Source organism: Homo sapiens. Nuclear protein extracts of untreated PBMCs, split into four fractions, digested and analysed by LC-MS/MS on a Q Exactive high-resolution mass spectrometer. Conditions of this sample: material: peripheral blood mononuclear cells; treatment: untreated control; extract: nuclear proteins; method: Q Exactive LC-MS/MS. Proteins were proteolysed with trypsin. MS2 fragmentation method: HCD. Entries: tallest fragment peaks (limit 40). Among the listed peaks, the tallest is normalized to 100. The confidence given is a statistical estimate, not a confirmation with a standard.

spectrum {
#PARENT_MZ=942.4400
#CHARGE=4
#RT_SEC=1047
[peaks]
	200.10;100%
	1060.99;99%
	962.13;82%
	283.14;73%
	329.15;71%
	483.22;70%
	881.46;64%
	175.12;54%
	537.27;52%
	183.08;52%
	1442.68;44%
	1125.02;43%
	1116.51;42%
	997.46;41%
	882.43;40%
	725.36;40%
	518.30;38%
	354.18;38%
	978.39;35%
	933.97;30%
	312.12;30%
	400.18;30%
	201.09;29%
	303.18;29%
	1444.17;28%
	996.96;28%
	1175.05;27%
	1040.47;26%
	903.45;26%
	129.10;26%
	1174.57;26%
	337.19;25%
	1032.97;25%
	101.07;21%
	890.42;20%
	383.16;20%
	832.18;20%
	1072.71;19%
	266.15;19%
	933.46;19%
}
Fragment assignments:
175.12 y1 +R
303.18 y2 +Q
881.46 y7
725.36 y12++
996.96 y17++
1060.99 y19++ +GA
1125.02 y20++ +Q
1442.68 y27++
962.13 y27+++
200.10 b2 +AQ
329.15 b3 +E
400.18 b4 +A
1116.51 y20-NH3++
183.08 b2-NH3
312.12 b3-NH3
383.16 b4-NH3
201.09 internal-EA
266.15 internal-PPA
283.14 internal-PGQ
337.19 internal-PPAA
354.18 internal-APGQ
483.22 internal-PGQAE
537.27 internal-PPAAAE
101.07 imm. Q
997.46 y17++ isotope
Likeliest peptide: AQEAPGQAEPPAAAEVQGAGNENEPREADKSHPEQR via the M+1 peak
Posterior probability: 70%
Not ruled out: AQEAPGQ[+0.9840]AEPPAAAEVQGAGNENEPREADKSHPEQR (20%)
Precursor neutral mass: 3765.731 Da (M+1 peak)